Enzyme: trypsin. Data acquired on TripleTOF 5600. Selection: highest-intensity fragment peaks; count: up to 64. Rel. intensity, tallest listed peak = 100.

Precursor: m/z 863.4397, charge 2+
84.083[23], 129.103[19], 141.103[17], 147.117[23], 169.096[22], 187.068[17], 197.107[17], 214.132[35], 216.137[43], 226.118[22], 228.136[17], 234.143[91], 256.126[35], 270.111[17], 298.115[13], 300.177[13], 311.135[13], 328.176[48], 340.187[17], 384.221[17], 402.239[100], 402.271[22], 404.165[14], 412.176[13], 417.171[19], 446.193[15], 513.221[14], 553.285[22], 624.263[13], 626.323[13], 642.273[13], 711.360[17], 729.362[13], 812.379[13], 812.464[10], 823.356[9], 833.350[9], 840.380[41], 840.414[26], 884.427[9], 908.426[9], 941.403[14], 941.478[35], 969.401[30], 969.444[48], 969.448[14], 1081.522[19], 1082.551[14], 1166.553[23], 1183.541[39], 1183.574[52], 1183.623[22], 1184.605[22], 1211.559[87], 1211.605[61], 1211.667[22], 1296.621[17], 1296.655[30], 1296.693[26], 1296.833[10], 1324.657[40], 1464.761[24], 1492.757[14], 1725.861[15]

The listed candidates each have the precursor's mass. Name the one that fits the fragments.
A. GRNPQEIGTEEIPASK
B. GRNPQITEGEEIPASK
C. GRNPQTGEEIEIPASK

GRNPQTGEEIEIPASK, listed as C.

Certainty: 0.99
What each peak is: 234.143 [y2], 402.239 [y4], 214.132 [b2], 328.176 [b3], 553.285 [b5], 711.360 [b7], 840.380 [b8], 969.444 [b9], 1211.559 [b11], 1324.657 [b12], 1492.757 [b14], 129.103 [y1-H2O], 216.137 [y2-H2O], 384.221 [y4-H2O], 197.107 [b2-NH3], 823.356 [b8-NH3], 300.177 [a3], 1183.574 [a11], 1296.655 [a12], 1464.761 [a14], 340.187 [int(EIP)], 642.273 [int(PQTGEE)]